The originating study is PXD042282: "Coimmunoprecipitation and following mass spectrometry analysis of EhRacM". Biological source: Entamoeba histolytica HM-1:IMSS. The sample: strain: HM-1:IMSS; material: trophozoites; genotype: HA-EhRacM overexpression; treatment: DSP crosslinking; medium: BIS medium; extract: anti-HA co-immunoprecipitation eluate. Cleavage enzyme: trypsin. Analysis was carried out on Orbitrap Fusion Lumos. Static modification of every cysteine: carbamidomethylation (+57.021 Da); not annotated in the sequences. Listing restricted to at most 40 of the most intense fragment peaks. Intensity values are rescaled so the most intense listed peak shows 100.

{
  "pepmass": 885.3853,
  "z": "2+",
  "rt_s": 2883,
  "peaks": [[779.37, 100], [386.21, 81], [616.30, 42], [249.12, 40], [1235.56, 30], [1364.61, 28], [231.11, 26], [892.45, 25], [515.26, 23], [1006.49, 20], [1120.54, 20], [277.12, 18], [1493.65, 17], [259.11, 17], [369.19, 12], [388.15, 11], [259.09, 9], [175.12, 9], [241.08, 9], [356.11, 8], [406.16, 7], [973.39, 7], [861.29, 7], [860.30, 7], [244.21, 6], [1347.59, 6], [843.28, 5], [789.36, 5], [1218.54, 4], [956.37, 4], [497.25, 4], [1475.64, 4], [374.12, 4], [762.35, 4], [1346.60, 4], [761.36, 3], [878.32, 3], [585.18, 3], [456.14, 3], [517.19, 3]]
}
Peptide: EFEEDNNIYTEPNR [0.99]
Molecular formula: C75H108N20O30; Calculated mass: 1768.7540 Da; Precursor mass error: +1.1 ppm; Backbone bonds with an ion: 11 of 13; From protein: Protein kinase, putative (EHI_158590, C4M7G3); Protein's organism: Entamoeba histolytica; Precursor neutral mass: 1768.756 Da; Residues the ladder does not order: E1-F2, P12-N13
Peaks accounted for: 175.12 (y1) | 241.08 (internal-EE-H2O) | 249.12 (a2) | 259.09 (internal-EE) | 259.11 (b2-H2O) | 277.12 (b2) | 356.11 (internal-EED-H2O) | 369.19 (y3-NH3) | 374.12 (internal-EED) | 386.21 (y3) | 388.15 (b3-H2O) | 406.16 (b3) | 497.25 (y4-H2O) | 515.26 (y4) | 517.19 (b4-H2O) | 616.30 (y5) | 761.36 (y6-H2O) | 762.35 (y6-NH3) | 779.37 (y6) | 860.30 (b7-H2O) | 861.29 (b7-NH3) | 878.32 (b7) | 892.45 (y7) | 973.39 (b8-H2O) | 1006.49 (y8) | 1120.54 (y9) | 1218.54 (y10-NH3) | 1235.56 (y10) | 1346.60 (y11-H2O) | 1347.59 (y11-NH3) | 1364.61 (y11) | 1475.64 (y12-H2O) | 1493.65 (y12)